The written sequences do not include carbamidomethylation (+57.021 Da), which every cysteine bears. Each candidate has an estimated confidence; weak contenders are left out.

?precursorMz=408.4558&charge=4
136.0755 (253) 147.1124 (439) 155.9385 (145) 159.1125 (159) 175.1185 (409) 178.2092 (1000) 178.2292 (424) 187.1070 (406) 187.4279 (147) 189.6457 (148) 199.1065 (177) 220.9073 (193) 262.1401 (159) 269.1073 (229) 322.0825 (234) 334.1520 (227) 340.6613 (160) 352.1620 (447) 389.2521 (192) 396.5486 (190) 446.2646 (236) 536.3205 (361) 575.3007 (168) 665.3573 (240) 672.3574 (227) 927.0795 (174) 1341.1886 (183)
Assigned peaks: y1 = 147.1124, a2 = 187.1070, y2 = 262.1401, b3-H2O = 334.1520, b3 = 352.1620, y4 = 446.2646, y5 = 575.3007, y6 = 672.3574
Match: DVHMPK[GG]HPELADK
Confidence: 99%
Modified residues: a diglycine remnant of ubiquitin on K6
Formula: C70H111N21O22S
Calculated monoisotopic mass: 1629.7933 Da
Bond coverage: 6 of 12
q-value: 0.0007
Order not shown by the fragments: D1-H3, M4-H7, L10-A11

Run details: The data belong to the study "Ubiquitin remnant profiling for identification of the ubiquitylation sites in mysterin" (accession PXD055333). Sample origin: Homo sapiens. Sample details: strain: HEK293T; material: cells; genotype: mysterin RING finger mutant (H4014N) overexpression; extract: K-ε-GG ubiquitin remnant peptide enrichment. Proteins were subjected to digestion with trypsin. Acquisition details: instrument Orbitrap Fusion Lumos, fragmentation HCD.